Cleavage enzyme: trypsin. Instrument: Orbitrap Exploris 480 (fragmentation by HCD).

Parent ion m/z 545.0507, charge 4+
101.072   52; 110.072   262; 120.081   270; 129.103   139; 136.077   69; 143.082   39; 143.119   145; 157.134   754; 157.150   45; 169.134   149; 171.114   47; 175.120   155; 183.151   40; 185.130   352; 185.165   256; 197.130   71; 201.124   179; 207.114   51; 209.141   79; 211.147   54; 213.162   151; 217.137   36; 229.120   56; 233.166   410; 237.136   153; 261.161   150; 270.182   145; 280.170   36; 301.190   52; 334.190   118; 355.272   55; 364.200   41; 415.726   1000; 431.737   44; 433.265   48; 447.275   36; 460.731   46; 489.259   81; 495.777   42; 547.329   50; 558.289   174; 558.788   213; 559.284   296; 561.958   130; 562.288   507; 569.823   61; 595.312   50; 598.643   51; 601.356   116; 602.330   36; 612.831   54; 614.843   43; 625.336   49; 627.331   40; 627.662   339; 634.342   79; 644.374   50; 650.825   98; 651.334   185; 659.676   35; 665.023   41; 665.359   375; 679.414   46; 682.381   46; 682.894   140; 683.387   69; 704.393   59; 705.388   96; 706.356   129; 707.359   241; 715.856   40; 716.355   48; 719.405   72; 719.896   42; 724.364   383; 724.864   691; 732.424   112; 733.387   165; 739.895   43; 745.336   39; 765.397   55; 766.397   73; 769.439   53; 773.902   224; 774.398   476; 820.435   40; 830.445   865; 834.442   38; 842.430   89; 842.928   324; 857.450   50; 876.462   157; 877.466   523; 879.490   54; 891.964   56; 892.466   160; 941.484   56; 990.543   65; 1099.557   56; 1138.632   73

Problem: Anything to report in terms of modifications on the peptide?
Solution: No, none to report.

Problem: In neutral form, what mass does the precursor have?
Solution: The neutral mass is 2176.174 Da, from (m/z − 1.00728) × 4.

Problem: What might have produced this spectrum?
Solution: AILPVHVFGQPVNMDEVRR 0.99

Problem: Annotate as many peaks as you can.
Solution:
Imm-Q	101.072
Imm-H	110.072
Imm-F	120.081
a2	157.134
y1	175.120
b2	185.130
y4 2+	280.170
PVH internal	334.190
LPVH internal	447.275
y9 2+	558.289
y9 2+ isotope	558.788
y9 2+ 2nd isotope	559.284
y14 3+	561.958
y16 3+	627.331
y11 2+	650.825
y17 3+	665.023
y12-NH3 2+	715.856
y12-NH3 2+ isotope	716.355
y12 2+	724.364
y13 2+	773.902
y14 2+	842.430
y15 2+	891.964

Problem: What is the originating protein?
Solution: DegT/DnrJ/EryC1/StrS aminotransferase family (DEACI_2080, A0A8S0W5I1), residues 121 to 139.